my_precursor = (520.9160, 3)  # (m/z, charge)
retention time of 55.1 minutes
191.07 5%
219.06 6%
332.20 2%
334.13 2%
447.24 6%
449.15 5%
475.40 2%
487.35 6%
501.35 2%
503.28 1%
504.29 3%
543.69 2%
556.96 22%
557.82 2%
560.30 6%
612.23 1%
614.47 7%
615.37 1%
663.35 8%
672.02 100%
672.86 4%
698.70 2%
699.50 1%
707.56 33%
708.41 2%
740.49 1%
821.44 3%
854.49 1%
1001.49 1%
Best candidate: FADDYKNFLDNAK
Match probability: 0.99
PTMs: none
Chemical formula: C71H101N17O23
Calculated mass: 1559.7256 Da
Mass error: +0.4 ppm
Explained intensity: 85%
Cleavages seen: 9 of 12
Protein match: M18 family aminopeptidase (SAMN02745229_02352, A0A1M5ZKM1)
Species: Butyrivibrio fibrisolvens
Ions assigned:
* 672.02 = y11++
* 707.56 = y12++
* 556.96 = y9++
* 614.47 = y10++
* 560.30 = y5
* 219.06 = b2
* 447.24 = y4
* 449.15 = b4
* 191.07 = a2
* 821.44 = y7
* 501.35 = b8++
* 332.20 = y3
* 334.13 = b3
* 612.23 = b5
* 1001.49 = b8

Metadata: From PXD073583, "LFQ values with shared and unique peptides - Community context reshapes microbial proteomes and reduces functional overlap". Recorded for this sample: medium: YCFA medium. The digesting enzyme was trypsin. Fragmentation | CID. Low-resolution MS/MS; allow 0.5 m/z on fragment masses.